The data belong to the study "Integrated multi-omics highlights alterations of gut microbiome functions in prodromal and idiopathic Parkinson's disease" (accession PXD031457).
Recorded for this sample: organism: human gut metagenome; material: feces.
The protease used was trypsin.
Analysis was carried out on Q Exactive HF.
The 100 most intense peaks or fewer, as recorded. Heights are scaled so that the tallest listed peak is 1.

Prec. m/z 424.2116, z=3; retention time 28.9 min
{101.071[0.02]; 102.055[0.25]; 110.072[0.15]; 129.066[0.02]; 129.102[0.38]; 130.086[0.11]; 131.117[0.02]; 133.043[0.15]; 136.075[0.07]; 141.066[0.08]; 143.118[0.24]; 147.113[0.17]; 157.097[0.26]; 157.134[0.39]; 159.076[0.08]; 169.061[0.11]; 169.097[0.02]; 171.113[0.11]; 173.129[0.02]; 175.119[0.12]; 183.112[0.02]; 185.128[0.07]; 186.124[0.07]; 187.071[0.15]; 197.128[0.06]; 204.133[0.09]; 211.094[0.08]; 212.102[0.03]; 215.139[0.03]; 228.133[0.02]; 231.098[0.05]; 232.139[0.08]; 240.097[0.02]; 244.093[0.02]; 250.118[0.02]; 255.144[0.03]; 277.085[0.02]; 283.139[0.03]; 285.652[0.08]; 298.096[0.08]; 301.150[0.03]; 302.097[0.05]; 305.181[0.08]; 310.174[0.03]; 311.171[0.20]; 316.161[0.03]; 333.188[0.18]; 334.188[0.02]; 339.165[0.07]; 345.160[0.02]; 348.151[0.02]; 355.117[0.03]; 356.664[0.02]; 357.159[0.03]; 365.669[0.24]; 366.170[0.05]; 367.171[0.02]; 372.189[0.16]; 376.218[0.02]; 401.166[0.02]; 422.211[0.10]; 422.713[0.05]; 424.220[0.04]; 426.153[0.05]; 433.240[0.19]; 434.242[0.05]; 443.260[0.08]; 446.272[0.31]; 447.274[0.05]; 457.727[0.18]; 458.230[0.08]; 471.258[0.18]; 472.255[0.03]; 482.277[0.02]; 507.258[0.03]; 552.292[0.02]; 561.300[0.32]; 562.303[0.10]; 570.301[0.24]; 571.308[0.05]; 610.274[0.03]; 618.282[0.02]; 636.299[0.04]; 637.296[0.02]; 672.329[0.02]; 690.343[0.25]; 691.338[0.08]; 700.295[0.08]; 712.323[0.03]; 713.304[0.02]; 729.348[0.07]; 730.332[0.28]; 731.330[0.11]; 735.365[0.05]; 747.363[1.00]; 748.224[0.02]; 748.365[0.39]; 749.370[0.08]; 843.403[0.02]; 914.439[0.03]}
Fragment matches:
147.113 → y1
204.133 → y2
305.181 → y3
376.218 → y4
433.240 → y5
570.301 → y6
285.652 → y6^2
730.332 → y7
365.669 → y7^2
843.403 → y8
422.211 → y8^2
914.439 → y9
457.727 → y9^2
507.258 → y10^2
187.071 → b2
129.102 → y1-H2O
130.086 → y1-NH3
186.124 → y2-H2O
552.292 → y6-H2O
712.323 → y7-H2O
713.304 → y7-NH3
356.664 → y7-H2O^2
357.159 → y7-NH3^2
169.061 → b2-H2O
240.097 → b3-H2O
339.165 → b4-H2O
102.055 → a1
159.076 → a2
228.133 → internal GAV
345.160 → internal AIC[+57.0215]
355.117 → internal C[+57.0215]HG
367.171 → internal HGAT
426.153 → internal C[+57.0215]HGA
110.072 → imm. H
133.043 → imm. C(cam)
366.170 → y7^2 isotope
422.713 → y8^2 isotope
434.242 → y5 isotope
458.230 → y9^2 isotope
571.308 → y6 isotope
731.330 → y7 isotope
Potential peptides:
  EGAVAIC[+57.0215]HGATGK 0.99
Mass error: -0.5 ppm; Explained intensity: 39%; Bonds covered: 11 of 12; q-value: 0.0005; Neutral mass: 1269.613 Da; Order taken from the database: E1-G2